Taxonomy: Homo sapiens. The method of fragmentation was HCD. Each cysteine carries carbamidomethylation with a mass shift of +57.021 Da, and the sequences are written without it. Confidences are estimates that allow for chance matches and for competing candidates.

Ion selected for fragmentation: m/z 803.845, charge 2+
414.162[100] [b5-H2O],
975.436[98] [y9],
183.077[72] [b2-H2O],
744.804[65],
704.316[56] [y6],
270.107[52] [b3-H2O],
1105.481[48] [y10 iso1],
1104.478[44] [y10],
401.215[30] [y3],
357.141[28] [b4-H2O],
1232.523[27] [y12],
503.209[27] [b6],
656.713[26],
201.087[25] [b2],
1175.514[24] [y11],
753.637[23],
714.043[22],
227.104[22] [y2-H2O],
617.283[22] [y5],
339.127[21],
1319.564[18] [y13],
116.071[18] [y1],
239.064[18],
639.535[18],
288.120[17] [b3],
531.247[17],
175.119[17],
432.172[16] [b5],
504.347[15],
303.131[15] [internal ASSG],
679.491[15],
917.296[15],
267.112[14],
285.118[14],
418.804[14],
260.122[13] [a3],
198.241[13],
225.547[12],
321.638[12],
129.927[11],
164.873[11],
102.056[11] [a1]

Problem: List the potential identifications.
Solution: {"[+42.0106]-SASSGAEGDVSSEREP": "99%"}

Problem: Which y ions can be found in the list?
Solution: y1, y3, y5, y6, y9, y10, y11, y12 and y13.

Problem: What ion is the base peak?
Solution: The signal at m/z 414.162 corresponds to b5-H2O, namely the first 5 residues (SASSG), charge 1+ after loss of water.